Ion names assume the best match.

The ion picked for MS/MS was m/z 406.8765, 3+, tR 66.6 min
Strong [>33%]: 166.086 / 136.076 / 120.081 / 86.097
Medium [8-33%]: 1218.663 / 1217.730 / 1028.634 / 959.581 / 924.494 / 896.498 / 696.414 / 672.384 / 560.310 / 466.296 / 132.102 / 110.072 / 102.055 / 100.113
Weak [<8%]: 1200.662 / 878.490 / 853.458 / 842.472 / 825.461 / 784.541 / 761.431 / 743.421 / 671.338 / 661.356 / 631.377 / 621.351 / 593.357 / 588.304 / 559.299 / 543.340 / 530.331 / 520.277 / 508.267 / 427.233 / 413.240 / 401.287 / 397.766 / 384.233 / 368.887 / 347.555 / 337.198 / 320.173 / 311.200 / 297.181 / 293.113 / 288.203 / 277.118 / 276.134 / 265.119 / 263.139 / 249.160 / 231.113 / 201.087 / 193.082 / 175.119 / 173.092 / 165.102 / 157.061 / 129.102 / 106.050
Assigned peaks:
y1: 166.086
b2: 320.173
b6: 853.458
b6²⁺: 427.233
b7: 924.494
y2-H2O: 277.118
b4-H2O: 543.340
a6: 825.461
a7: 896.498
int. EA-CO: 173.092
int. EA: 201.087
int. YE-CO: 265.119
int. YE: 293.113
imm(L/I): 86.097
imm(E): 102.055
imm(F): 120.081
imm(Y): 136.076
Interpretation: RYKLYEAEF (confident, 98%)
Mods: none
Monoisotopic mass: 1217.6081 Da
Precursor mass error: -0.3 ppm
Share of listed intensity explained: 53%
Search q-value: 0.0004
Protein: Urea transporter 2 (SLC14A2, Q15849)
Species: Homo sapiens
Neutral mass: 1217.608 Da
Probably mixed in: HRFFTEILR, charge 3, m/z 406.90; its peaks: y1 175.119, y2 288.203, y3 401.287, y4 530.331, b4 588.304, y5 631.377

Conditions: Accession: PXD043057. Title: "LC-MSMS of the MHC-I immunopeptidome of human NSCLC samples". Sample organism: Homo sapiens. Experimental condition: material: lung tumor tissue; clinical group: non-small cell lung carcinoma; extract: MHC class I immunoprecipitation (W6/32), eluted peptides. The analysis was done without digesting the sample with a protease. Instrument = orbitrap.